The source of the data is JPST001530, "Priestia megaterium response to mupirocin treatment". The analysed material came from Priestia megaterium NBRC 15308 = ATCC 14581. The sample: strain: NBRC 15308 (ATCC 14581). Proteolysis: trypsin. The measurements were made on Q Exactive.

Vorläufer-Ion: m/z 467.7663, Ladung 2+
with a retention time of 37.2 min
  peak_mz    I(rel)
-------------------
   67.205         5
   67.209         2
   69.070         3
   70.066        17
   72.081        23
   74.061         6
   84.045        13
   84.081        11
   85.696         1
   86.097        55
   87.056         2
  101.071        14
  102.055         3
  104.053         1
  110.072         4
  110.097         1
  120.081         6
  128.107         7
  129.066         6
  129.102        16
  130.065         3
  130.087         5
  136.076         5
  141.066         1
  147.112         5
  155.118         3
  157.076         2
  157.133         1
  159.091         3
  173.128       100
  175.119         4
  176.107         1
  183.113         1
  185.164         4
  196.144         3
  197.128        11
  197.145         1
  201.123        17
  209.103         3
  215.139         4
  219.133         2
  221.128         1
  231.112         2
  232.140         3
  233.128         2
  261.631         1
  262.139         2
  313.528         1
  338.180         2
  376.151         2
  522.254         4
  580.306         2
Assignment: TVVLPYDK
Confidence: 0.90
PTMs: none
Molecular formula: C44H71N9O13
Precursor error: +1.0 ppm
Backbone bonds with an ion: 4 of 7
Neutral mass: 933.518 Da
Order not shown by the fragments: T1-V2, V3-L4, P5-Y6
Assigned peaks:
- 173.128: a2
- 86.097: immonium L/I
- 72.081: immonium V
- 201.123: b2
- 70.066: immonium P
- 129.102: y1-H2O
- 84.081: immonium K-NH3
- 74.061: a1
- 130.087: y1-NH3
- 147.112: y1
- 136.076: immonium Y
- 522.254: y4
- 376.151: int. PYD
- 262.139: y2
- 183.113: b2-H2O
- 261.631: y4++